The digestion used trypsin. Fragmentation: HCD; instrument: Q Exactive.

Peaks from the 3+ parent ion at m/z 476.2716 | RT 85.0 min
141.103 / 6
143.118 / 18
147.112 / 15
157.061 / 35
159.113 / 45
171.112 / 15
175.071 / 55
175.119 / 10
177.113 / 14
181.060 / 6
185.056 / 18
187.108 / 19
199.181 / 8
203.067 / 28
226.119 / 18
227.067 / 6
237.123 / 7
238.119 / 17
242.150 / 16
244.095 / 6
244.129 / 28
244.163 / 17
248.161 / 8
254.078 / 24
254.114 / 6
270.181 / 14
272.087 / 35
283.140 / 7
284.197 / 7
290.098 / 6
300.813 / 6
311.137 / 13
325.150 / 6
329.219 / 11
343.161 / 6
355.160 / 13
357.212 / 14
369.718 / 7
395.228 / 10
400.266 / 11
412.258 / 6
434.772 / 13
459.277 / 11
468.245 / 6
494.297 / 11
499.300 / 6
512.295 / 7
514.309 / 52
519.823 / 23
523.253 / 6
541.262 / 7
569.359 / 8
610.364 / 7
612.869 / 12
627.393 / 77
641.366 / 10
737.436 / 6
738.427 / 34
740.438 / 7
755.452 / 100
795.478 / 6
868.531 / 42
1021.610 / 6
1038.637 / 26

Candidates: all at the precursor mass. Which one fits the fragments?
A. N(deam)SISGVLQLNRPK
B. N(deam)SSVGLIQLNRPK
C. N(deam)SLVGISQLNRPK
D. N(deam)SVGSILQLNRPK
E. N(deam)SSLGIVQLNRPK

N(deam)SSVGLIQLNRPK, option B. How many b and y ions does each candidate match? 10 for A, 14 for B, 8 for C, 10 for D and 10 for E.

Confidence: very high, 98%
Fragment matches: 755.452 y6; 627.393 y5; 175.071 a2; 514.309 y4; 159.113 int(SV-28); 868.531 y7; 272.087 b3-18; 738.427 y6-17; 203.067 b2; 244.129 int(SVG); 1038.637 y9; 519.823 y9^2; 187.108 int(SV); 185.056 b2-18; 226.119 int(SVG-18); 143.118 int(GL-28); 244.163 y2; 242.150 int(IQ); 147.112 y1; 171.112 int(GL); 357.212 int(SVGL); 270.181 int(VGL); 434.772 y7^2; 612.869 y11^2; 400.266 y3; 569.359 y10^2; 284.197 int(GLI); 541.262 b6-18; 512.295 int(QLNR); 610.364 y5-17; 369.718 y6-17^2; 290.098 b3; 1021.610 y9-17; 412.258 int(GLIQ)